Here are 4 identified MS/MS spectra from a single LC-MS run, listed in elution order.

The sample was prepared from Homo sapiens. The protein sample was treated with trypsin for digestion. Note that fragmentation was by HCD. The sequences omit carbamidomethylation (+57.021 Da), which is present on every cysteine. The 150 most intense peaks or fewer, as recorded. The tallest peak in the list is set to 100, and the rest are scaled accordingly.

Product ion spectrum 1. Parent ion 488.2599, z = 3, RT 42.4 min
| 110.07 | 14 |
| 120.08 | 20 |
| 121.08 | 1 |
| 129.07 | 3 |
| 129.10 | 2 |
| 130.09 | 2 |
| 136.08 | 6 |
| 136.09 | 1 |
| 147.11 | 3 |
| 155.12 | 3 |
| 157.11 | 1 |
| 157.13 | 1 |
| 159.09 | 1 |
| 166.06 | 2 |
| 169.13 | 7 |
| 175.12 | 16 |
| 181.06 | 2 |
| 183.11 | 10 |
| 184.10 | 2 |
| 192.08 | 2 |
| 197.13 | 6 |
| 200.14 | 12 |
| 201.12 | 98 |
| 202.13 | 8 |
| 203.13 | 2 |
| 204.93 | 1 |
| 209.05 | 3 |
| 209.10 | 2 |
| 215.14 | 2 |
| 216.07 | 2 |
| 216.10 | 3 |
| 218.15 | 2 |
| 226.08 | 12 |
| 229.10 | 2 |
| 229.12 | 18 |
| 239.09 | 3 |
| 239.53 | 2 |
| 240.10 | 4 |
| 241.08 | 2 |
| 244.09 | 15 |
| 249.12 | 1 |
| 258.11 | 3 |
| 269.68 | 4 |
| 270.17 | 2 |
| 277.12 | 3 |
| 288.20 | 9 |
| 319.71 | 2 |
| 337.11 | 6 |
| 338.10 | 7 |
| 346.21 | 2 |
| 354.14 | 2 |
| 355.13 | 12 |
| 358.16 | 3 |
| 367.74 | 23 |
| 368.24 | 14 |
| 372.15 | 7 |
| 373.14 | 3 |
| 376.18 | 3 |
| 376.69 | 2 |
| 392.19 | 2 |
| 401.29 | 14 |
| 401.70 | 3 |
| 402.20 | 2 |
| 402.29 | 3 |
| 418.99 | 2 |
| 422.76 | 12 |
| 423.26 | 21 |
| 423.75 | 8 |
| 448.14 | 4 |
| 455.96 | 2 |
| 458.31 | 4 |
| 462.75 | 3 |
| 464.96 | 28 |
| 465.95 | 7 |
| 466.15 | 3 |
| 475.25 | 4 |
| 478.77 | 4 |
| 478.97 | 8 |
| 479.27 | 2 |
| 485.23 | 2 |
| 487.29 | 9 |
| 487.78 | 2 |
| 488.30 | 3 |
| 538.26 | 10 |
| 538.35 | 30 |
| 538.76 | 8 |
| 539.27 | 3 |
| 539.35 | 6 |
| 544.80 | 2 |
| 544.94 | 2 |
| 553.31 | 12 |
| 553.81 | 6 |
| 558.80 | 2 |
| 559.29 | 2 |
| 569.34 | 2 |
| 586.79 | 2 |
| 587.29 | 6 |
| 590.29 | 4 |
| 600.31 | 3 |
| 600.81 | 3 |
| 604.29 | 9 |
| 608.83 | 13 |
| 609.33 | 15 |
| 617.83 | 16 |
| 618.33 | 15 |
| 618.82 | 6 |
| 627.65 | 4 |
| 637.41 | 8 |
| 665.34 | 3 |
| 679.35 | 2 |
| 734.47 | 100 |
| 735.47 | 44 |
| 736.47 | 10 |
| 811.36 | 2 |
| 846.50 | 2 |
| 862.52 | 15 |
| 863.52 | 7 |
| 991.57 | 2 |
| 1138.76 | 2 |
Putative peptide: N[+0.9840]LENEQPVHLLR
Probability correct: 99%
Peaks accounted for:
110.07  Imm-H
157.11  y1-H2O
169.13  int PV-CO
175.12  y1
197.13  int PV
201.12  a2
202.13  a2 iso1
203.13  a2 iso2
216.10  int EN-CO
226.08  int EN-H2O
229.12  b2
240.10  int EQ-H2O
244.09  int EN
258.11  int EQ
269.68  y4²⁺
288.20  y2
355.13  int ENE-H2O
358.16  b3
367.74  y6²⁺
368.24  y6²⁺ iso1
372.15  int NEQ
373.14  int ENE
401.29  y3
402.29  y3 iso1
423.26  y7-NH3²⁺
423.75  y7-NH3²⁺ iso1
538.35  y4
539.35  y4 iso1
544.80  y9-NH3²⁺
553.31  y9²⁺
553.81  y9²⁺ iso1
608.83  y10-H2O²⁺
609.33  y10-H2O²⁺ iso1
617.83  y10²⁺
618.33  y10²⁺ iso1
637.41  y5
734.47  y6
735.47  y6 iso1
736.47  y6 iso2
862.52  y7
863.52  y7 iso1
991.57  y8

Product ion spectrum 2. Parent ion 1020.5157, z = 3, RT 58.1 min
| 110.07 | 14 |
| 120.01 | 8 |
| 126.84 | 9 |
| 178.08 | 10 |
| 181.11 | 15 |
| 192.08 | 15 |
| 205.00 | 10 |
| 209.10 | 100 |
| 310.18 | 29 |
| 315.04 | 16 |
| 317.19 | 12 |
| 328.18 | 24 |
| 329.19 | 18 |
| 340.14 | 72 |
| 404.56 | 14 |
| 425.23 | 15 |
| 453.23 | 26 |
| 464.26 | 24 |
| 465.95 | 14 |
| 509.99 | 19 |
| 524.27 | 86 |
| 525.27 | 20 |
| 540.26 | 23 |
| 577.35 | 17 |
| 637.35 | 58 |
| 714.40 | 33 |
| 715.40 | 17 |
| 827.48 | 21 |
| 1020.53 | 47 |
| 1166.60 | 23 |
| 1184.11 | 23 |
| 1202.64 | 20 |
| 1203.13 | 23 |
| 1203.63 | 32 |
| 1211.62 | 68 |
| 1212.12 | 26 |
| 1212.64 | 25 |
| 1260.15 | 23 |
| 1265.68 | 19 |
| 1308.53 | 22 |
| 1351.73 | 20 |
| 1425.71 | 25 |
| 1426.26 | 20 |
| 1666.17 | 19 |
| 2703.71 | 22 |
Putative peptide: AHMLALGPQQLLAQDEEGDTLLHLFAAR at M+1
Probability correct: 85%
Other possibilities: none of these (prob. 15%)
Peaks accounted for:
110.07  Imm-H
181.11  a2
209.10  b2
310.18  b6-H2O²⁺
317.19  y3
340.14  b3
425.23  a4
453.23  b4
464.26  y4
524.27  b5
525.27  b5 iso1
577.35  y5
637.35  b6
714.40  y6
827.48  y7
1211.62  y22²⁺
1212.12  y22²⁺ iso1

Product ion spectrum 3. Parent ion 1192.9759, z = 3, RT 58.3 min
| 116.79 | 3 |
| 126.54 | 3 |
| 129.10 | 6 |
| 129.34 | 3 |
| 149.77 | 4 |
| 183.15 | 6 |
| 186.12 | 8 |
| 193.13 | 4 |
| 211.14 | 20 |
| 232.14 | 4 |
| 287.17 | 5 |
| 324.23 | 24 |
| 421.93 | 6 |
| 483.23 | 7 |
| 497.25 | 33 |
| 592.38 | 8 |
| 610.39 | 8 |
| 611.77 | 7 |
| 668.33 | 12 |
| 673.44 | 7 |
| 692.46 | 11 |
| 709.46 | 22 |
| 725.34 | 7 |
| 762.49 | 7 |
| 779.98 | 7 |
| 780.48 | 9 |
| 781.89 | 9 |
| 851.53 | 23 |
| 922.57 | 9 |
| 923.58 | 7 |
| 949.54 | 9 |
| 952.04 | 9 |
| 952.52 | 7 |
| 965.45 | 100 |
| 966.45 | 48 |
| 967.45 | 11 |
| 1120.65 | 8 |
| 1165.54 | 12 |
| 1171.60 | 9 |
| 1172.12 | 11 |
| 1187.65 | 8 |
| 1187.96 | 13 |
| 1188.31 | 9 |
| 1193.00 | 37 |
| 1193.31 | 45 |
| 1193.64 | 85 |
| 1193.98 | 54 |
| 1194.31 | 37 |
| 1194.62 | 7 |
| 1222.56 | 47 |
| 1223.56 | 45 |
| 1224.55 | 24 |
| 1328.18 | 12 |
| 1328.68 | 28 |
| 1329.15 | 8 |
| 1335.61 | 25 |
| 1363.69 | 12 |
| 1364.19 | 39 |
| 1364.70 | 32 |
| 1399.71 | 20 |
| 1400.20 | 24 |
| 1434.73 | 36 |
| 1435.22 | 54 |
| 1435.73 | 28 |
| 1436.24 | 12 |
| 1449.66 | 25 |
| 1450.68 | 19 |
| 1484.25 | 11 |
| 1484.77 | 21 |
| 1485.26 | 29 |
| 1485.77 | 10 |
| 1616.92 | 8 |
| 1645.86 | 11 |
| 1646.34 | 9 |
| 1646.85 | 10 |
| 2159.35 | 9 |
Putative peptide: GKTPLLVAAAANQPLIVEDLLNLGAEPNAADHQGR
Probability correct: 90%
Peaks accounted for:
183.15  int PL-CO
186.12  b2
211.14  int PL
232.14  y2
287.17  b3
324.23  int PLL
483.23  y9²⁺
497.25  y4
592.38  b6-H2O
610.39  b6
611.77  y12²⁺
668.33  y13²⁺
709.46  b7
725.34  y14²⁺
762.49  b8-H2O
779.98  b16²⁺
780.48  b8
781.89  y15²⁺
851.53  b9
922.57  b10
923.58  b10 iso1
965.45  y9
966.45  y9 iso1
967.45  y9 iso2
1165.54  y11
1171.60  y22²⁺
1222.56  y12
1223.56  y12 iso1
1328.18  y25²⁺
1328.68  y25²⁺ iso1
1335.61  y13
1363.69  y26²⁺
1434.73  y28²⁺
1435.22  y28²⁺ iso1
1435.73  y28²⁺ iso2
1436.24  y28²⁺ iso3
1449.66  y14
1484.25  y29²⁺
1645.86  y32²⁺

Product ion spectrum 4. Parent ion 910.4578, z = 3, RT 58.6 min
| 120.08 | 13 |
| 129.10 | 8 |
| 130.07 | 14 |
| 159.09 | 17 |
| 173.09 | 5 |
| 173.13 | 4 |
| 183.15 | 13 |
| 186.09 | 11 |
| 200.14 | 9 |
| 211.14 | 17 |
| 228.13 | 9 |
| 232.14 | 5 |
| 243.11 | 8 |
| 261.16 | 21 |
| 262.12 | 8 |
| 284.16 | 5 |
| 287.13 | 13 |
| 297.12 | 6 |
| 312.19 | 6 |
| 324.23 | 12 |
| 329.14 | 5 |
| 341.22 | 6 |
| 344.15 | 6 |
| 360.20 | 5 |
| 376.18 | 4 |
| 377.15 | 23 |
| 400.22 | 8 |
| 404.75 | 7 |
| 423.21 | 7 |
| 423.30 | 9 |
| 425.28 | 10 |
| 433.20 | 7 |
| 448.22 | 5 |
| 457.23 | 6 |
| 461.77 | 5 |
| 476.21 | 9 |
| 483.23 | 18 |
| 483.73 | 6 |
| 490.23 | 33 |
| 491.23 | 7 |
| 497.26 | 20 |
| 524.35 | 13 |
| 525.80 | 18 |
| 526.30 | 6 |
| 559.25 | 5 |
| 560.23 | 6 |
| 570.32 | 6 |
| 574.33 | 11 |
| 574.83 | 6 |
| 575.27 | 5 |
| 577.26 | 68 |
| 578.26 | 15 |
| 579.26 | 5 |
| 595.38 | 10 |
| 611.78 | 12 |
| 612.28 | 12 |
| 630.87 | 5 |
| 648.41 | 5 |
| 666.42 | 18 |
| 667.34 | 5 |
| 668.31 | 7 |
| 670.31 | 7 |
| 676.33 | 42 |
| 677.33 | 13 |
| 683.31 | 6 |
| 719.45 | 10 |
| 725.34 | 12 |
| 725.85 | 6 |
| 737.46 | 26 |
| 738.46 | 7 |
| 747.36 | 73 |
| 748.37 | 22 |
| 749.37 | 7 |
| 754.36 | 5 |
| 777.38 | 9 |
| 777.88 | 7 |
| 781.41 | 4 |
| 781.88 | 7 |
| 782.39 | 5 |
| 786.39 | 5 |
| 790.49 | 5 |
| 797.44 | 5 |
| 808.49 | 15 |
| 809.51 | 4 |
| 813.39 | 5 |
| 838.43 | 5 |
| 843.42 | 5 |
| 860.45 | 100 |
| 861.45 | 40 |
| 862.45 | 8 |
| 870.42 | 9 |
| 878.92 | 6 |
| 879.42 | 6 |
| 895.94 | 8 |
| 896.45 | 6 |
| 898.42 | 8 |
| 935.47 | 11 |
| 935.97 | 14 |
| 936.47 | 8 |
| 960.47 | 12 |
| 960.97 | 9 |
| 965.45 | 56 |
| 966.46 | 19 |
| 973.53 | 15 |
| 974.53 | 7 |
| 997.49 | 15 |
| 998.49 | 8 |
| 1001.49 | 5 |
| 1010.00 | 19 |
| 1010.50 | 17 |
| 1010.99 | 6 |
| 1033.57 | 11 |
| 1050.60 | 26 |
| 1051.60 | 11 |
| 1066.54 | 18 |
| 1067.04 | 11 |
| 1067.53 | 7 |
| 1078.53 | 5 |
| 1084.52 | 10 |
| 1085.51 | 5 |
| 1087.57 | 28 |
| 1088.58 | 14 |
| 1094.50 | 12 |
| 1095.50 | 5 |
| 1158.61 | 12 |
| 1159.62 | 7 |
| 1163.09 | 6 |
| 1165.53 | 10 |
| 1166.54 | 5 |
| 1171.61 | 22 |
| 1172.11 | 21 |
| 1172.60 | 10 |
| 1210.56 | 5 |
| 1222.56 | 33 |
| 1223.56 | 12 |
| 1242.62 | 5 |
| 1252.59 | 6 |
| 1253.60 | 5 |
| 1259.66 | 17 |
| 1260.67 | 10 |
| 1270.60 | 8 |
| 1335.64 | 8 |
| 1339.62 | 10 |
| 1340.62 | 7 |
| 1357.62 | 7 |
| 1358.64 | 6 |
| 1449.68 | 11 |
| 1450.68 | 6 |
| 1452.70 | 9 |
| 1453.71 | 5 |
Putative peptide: FNDVVWHVSWSITANILAVSGGDNK
Probability correct: 99%
Peaks accounted for:
120.08  Imm-F
129.10  y1-H2O
159.09  Imm-W
173.09  int TA
186.09  int AN
200.14  int NI-CO
228.13  int NI
261.16  y2
262.12  b2
287.13  int TAN
329.14  int NDV
341.22  int NIL
376.18  y3
377.15  b3
400.22  int ITAN
423.21  int VWH
433.20  y4
448.22  a4
476.21  b4
490.23  y5
491.23  y5 iso1
559.25  y6-H2O
560.23  y6-NH3
577.26  y6
578.26  y6 iso1
579.26  y6 iso2
670.31  b11-H2O²⁺
676.33  y7
677.33  y7 iso1
747.36  y8
748.37  y8 iso1
749.37  y8 iso2
777.38  b13-H2O²⁺
777.88  b13-H2O²⁺ iso1
786.39  b13²⁺
813.39  b14-NH3²⁺
843.42  y9-NH3
860.45  y9
861.45  y9 iso1
862.45  y9 iso2
870.42  a7
878.92  b15²⁺
879.42  b15²⁺ iso1
898.42  b7
935.47  b16²⁺
935.97  b16²⁺ iso1
936.47  b16²⁺ iso2
973.53  y10
974.53  y10 iso1
997.49  b8
998.49  b8 iso1
1084.52  b9
1085.51  b9 iso1
1087.57  y11
1088.58  y11 iso1
1158.61  y12
1159.62  y12 iso1
1242.62  y13-NH3
1252.59  b10-H2O
1253.60  b10-H2O iso1
1259.66  y13
1260.67  y13 iso1
1270.60  b10
1339.62  b11-H2O
1340.62  b11-H2O iso1
1357.62  b11
1358.64  b11 iso1
1452.70  b12-H2O
1453.71  b12-H2O iso1